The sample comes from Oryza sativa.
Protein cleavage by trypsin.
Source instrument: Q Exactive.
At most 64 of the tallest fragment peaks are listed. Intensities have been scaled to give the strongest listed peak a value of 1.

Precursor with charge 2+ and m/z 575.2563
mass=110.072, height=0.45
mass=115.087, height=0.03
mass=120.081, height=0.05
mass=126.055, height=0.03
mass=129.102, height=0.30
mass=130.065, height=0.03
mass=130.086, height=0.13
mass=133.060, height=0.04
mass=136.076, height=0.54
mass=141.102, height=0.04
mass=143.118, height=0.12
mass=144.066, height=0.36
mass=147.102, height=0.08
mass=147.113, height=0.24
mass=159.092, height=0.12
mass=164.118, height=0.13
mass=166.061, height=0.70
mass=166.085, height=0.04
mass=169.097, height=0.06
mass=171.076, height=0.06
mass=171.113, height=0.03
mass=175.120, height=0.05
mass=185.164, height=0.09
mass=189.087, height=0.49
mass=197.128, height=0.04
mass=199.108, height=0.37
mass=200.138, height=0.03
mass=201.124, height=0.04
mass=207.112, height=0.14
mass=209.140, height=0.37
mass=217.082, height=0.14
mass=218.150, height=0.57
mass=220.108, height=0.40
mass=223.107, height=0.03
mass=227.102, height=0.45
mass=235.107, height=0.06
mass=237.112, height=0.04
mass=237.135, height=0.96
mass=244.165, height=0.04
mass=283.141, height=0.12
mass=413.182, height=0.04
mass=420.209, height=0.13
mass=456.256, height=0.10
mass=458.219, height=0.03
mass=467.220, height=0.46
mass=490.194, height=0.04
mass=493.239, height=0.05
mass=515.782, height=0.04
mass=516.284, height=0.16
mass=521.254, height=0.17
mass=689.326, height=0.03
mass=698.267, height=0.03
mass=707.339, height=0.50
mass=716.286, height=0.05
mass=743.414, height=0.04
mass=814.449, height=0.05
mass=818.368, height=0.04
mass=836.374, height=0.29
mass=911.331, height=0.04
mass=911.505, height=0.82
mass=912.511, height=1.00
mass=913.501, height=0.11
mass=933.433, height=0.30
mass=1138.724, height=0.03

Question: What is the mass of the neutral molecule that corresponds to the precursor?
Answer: Neutral mass: 1148.498 Da; formula: (m/z − 1.00728) × 2.

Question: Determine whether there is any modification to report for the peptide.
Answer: The answer is no.

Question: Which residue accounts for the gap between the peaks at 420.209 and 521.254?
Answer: Taking the difference yields 101.045, in agreement with threonine (T), residue mass 101.048.

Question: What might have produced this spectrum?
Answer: DTPEWTSDAK [very strong]

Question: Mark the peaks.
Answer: y1-H2O 129.102, y1-NH3 130.086, y1 147.113, imm W 159.092, a2 189.087, y2-H2O 200.138, y2-NH3 201.124, b2 217.082, y2 218.150, int PEW 413.182, y4 420.209, y8-H2O(2+) 458.219, y8(2+) 467.220, int WTSD 490.194, y5 521.254, y6-H2O 689.326, y6 707.339, int PEWTSD 716.286, y7-H2O 818.368, y7 836.374, y8 933.433

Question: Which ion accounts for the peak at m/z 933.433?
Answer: The identity of the m/z 933.433 peak is y8: the last 8 residues (PEWTSDAK), charge 1+.

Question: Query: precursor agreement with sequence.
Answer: Calculated m/z 575.2566 implies an error of -0.5 ppm.

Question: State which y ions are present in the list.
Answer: y1, y2, y4, y5, y6, y7 and y8.

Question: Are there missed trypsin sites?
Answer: There are none.